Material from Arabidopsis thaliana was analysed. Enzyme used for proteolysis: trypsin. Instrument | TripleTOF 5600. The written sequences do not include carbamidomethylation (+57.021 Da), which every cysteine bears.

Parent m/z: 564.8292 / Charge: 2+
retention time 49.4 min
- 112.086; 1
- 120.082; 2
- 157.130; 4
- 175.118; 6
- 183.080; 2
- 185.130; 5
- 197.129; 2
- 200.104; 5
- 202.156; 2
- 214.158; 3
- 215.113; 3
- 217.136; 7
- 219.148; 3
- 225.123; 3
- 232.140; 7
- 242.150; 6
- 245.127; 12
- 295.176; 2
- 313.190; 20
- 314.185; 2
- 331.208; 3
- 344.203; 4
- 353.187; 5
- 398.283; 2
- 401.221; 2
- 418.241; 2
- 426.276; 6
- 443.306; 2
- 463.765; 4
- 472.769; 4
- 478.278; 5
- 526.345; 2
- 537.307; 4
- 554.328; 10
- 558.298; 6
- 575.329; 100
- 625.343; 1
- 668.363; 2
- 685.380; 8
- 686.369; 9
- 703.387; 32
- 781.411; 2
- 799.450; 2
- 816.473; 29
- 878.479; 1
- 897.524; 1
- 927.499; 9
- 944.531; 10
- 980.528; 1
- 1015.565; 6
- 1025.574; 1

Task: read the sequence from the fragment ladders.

The precursor's neutral mass is 1127.644 Da, given m/z 564.8292 and charge 2+.

y series from the C-terminal end, starting value H2O + H+ (19.018):
y1 175.118: +156.100 = R
y2 232.140: +57.022 = G
y3 331.208: +99.068 = V
y4 478.278: +147.070 = F
y5 575.329: +97.051 = P
y6 703.387: +128.058 = Q
y7 816.473: +113.086 = L/I
y8 944.531: +128.058 = Q
y9 1015.565: +71.034 = A
Last y -> MH+ (whole peptide): 113.09 = L/I

b ladder, starting at 1.007 for a proton, read from the N-terminus:
b2 185.130: +184.123 = possibly A + L/I (order not shown)
b3 313.190: +128.060 = Q
b4 426.276: +113.086 = L/I
b5 554.328: +128.052 = Q
b? 897.524: +343.196 = a gap, left open
Remainder from the last b ion to MH+ minus water: 213.12 = possibly G + R, or N + V (order not shown)

matched_peptide = LAQLQPFVGR; calculated_mass = 1127.645 Da. The masses do not tell L from I, so that choice is not read from the ladders.

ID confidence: 0.99
Annotated peaks: imm. R-NH3 = 112.086; imm. F = 120.082; a2 = 157.130; y1 = 175.118; b2 = 185.130; int(AQ) = 200.104; y2-NH3 = 215.113; y2 = 232.140; int(QL) = 242.150; int(PF) = 245.127; b3-H2O = 295.176; b3 = 313.190; y3-NH3 = 314.185; y3 = 331.208; int(PFVG) = 401.221; b4 = 426.276; y8²⁺ = 472.769; y4 = 478.278; b5-NH3 = 537.307; b5 = 554.328; y5-NH3 = 558.298; y5 = 575.329; y6-NH3 = 686.369; y6 = 703.387; y7-NH3 = 799.450; y7 = 816.473; b8 = 897.524; y8-NH3 = 927.499; y8 = 944.531; y9 = 1015.565